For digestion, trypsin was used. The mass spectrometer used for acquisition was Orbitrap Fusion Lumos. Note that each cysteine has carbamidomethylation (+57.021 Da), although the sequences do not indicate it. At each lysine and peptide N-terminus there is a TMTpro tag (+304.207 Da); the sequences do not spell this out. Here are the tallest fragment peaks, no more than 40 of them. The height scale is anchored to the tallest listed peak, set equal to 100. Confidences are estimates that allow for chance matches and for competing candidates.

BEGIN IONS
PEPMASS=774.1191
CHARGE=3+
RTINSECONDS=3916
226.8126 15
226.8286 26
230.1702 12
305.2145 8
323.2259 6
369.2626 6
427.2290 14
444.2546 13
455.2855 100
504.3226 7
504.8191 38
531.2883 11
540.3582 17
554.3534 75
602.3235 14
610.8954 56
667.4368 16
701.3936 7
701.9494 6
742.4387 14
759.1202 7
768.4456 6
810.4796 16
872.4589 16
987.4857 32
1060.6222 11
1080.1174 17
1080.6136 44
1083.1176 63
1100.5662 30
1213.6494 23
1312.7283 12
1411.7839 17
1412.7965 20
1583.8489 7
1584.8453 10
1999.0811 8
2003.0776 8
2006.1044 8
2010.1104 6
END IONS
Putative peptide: KGDVVILS[Formyl]GNVASPATR
Conf.: highly likely
Molecular formula: C89[13C]14H176N24[15N]4O31
Calculated monoisotopic mass: 2319.3407 Da
Source protein: Molybdopterin oxidoreductase, iron-sulfur binding subunit (hmoA, Q6MML9)
Protein positions: 186-202
Order taken from the database: G2-D3, G9-N10, P14-R17
Interpreted peaks: intact tag (305.2145); b1++ (369.2626); y4-NH3 (427.2290); y4 (444.2546); b3++ (455.2855); b4++ (504.8191); y5 (531.2883); b5++ (554.3534); y6 (602.3235); b6++ (610.8954); b7++ (667.4368); y7 (701.3936); precursor-NH3+++ (768.4456); b10++ (810.4796); y9 (872.4589); y10 (987.4857); y11 (1100.5662); y12 (1213.6494); y13 (1312.7283); y14 (1411.7839); y14 isotope (1412.7965); y16 (1583.8489); y16 isotope (1584.8453)